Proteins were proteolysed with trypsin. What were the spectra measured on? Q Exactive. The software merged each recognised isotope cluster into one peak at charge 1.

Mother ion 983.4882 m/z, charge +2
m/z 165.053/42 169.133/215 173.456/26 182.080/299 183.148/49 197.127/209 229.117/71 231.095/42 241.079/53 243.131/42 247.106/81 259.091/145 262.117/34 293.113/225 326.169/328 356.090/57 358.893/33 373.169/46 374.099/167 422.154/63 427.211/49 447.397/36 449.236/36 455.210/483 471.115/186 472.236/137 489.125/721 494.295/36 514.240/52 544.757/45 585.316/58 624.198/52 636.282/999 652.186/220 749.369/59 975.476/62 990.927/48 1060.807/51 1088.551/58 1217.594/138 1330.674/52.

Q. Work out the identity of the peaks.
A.
mz,ion
636.28,y5+
455.21,internal PVEE
326.17,internal PVE
182.08,y1+
293.11,y2-H2O+
1217.59,b11+
472.24,b5+
422.15,y3-H2O+
975.48,b9+
749.37,y6+
1088.55,b10+
585.32,b6+
1330.67,b12+
373.17,b4+

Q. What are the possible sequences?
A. SGVEVLFNELEIPVEEY
Est. probability: 0.99

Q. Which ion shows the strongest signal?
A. It is y5+ at m/z 636.282: the last 5 residues (PVEEY), charge 1+.

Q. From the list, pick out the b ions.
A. b4, b5, b6, b9, b10, b11 and b12.

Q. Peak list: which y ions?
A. y1, y5 and y6.

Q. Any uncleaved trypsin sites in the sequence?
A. No missed cleavages.